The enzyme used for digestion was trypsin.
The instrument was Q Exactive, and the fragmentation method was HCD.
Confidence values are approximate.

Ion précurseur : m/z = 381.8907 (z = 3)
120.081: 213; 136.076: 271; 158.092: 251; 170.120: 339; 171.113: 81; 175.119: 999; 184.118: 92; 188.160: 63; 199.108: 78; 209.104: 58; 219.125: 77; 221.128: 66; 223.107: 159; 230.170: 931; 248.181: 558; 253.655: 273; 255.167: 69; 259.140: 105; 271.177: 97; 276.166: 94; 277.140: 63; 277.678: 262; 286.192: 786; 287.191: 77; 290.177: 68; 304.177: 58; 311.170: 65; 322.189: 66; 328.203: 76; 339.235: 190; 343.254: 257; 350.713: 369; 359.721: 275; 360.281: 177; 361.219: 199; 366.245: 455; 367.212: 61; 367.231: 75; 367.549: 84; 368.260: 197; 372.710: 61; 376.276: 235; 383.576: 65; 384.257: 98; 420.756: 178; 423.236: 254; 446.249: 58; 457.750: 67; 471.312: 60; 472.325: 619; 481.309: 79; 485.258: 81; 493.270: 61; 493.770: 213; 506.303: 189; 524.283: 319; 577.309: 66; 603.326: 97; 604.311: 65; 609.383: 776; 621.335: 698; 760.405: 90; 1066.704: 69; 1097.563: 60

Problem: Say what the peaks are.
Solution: y1+ +R 175.119; y2+ +T 276.166; y3+ +F 423.236; y4+ +T 524.283; y5+ +P 621.335; y5++ 311.170; b1+ +(tmt)-H 367.231; b1++ 184.118; b4++ +RPT 361.219; y1-NH3+ 158.092; y2-NH3+ 259.140; y5-H2O+ 603.326; y5-NH3+ 604.311; y6-NH3+ 760.405; b2-NH3+ 506.303; b2-NH3++ 253.655; a1+ 339.235; Imm-F 120.081; cleaved tag 230.170

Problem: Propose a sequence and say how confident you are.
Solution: (tmt)-HRPTFTR
Est. probability: 99%
Runners-up: none found